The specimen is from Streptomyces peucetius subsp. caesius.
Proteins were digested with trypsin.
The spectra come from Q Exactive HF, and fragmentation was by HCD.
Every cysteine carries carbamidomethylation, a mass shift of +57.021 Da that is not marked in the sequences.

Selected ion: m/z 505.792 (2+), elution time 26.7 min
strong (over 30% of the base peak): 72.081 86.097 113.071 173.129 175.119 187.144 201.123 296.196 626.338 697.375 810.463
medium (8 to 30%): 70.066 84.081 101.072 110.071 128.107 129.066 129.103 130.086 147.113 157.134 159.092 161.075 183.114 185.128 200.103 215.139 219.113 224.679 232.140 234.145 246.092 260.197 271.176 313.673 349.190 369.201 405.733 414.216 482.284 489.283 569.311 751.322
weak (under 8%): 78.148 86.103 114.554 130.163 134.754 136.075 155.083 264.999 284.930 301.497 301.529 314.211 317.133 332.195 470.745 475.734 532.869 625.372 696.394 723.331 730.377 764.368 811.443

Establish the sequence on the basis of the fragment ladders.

In neutral form, the 2+ precursor at m/z 505.792 has a mass of 1009.569 Da.

y-ion series, C-terminus onward, starting at 19.018 (water plus a proton):
y1 175.119: +156.101 = R
y2 232.140: +57.021 = G
y3 369.201: +137.061 = H
y4 482.284: +113.083 = L/I
y5 569.311: +87.027 = S
y6 626.338: +57.027 = G
y7 697.375: +71.037 = A
y8 810.463: +113.088 = L/I
How far from the last y ion to MH+? 200.11 = possibly L/I + S, or T + V

b series (read from the N-terminus; start 1.007, a proton):
b2 201.123: +200.116 = possibly L/I + S, or T + V
b3 314.211: +113.088 = L/I

Together the steps give (200.116 Da)LAGSLHGR, with each open stretch written as its mass. Each L may be isoleucine.

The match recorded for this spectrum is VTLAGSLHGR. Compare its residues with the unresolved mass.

200.116 = VT (calculated 200.116)
The peptide's calculated mass is 1009.567 Da.

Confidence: 99%
Fragment assignments: immonium V (72.081), immonium L/I (86.097), int. AG-CO (101.072), immonium H (110.071), int. AG (129.066), int. LA-CO (157.134), a2 (173.129), y1 (175.119), b2-H2O (183.114), int. LA (185.128), int. TL-CO (187.144), b2 (201.123), int. TL (215.139), y2 (232.140), b3-H2O (296.196), y6++ (313.673), b3 (314.211), y7++ (349.190), y3 (369.201), y8++ (405.733), y4 (482.284), y5 (569.311), y6 (626.338), y7 (697.375), y8 (810.463)